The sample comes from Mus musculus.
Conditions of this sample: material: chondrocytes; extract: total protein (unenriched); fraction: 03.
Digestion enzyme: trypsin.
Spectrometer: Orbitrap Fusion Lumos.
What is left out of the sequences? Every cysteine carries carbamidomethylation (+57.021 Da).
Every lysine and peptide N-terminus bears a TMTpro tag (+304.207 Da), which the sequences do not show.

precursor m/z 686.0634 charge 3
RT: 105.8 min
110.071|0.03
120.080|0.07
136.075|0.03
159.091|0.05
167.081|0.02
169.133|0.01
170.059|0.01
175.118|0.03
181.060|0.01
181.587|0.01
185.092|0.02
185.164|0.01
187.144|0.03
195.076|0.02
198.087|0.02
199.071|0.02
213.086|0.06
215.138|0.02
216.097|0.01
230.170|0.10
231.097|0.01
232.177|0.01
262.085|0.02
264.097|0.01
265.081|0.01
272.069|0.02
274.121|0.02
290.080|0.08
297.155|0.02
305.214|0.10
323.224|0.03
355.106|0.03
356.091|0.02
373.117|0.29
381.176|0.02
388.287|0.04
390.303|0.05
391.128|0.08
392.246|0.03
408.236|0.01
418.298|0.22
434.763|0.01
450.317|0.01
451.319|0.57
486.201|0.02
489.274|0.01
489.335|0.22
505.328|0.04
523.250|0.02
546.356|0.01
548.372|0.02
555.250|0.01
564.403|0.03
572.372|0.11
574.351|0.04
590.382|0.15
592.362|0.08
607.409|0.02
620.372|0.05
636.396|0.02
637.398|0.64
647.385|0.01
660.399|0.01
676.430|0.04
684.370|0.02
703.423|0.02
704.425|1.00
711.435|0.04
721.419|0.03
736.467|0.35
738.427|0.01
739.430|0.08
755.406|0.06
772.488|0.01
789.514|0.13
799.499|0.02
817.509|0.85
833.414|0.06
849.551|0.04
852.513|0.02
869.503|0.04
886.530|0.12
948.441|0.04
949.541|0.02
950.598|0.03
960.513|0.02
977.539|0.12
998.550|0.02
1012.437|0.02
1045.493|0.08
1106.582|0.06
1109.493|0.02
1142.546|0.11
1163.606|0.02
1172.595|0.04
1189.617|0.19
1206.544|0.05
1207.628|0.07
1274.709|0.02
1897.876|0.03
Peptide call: IATNICETIVWK
Estimated probability: 0.99
Alternative assignments: none
Calculated mass: 2055.1684 Da | Precursor mass error: -0.0 ppm | Explained intensity: 74% | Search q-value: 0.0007 | Observed mass: 2055.168 Da | Peptide ends: one end was not made by the enzyme
Marked peaks: y1 = 451.319, y2 = 637.398, y3 = 736.467, y4 = 849.551, y5 = 950.598, b1 = 418.298, b2 = 489.335, b3 = 590.382, b4 = 704.425, b5 = 817.509, b6 = 977.539, b7 = 1106.582, b8 = 1207.628, y2-NH3 = 620.372, b3-H2O = 572.372, b5-H2O = 799.499, b6-NH3 = 960.513, b8-H2O = 1189.617, a1 = 390.303, a4 = 676.430, a5 = 789.514, a6 = 949.541, internal TI-CO = 187.144, internal TN-H2O = 198.087, internal ET-H2O = 213.086, internal TI = 215.138, internal TN = 216.097, internal ET = 231.097, internal CE-CO = 262.085, internal CE-H2O = 272.069, internal IC = 274.121, internal CE = 290.080, internal CET-H2O = 373.117, internal CET = 391.128, Imm-W = 159.091, whole tag = 305.214